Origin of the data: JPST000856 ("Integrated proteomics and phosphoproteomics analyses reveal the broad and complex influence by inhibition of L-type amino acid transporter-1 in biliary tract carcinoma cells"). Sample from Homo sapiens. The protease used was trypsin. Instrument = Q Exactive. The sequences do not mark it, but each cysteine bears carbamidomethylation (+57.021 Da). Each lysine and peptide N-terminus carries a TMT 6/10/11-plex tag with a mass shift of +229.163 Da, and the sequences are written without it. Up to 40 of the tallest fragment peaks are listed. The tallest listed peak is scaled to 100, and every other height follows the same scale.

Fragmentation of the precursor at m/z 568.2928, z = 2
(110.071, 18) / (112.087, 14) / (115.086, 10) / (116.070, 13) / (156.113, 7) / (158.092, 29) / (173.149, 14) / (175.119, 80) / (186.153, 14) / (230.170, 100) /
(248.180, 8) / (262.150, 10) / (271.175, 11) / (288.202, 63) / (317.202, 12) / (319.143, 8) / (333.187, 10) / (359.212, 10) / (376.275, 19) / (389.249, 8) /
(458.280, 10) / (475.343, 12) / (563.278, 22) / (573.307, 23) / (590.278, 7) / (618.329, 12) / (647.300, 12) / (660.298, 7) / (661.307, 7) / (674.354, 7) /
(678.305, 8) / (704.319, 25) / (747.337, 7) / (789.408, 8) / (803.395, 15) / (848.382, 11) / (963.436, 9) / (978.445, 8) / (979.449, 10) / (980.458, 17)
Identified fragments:
y1 +R 175.119
y2 +S 262.150
y3 +A 333.187
y5 +TQ[Deamidated] 563.278
y6 +D 678.305
b2 +LD 458.280
b3 +D 573.307
b4 +T 674.354
b5 +Q[Deamidated] 803.395
y1-NH3 158.092
y6-H2O 660.298
R-NH3 immonium 112.087
intact tag 230.170
Top hit: LDDTQ[Deamidated]ASR (prob. 0.99)
Chemical formula: C43[13C]4H79N12[15N]O19; Theoretical neutral mass: 1134.5720 Da; Mass error: -0.8 ppm; Intensity explained: 48%; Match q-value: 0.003; Organism: Homo sapiens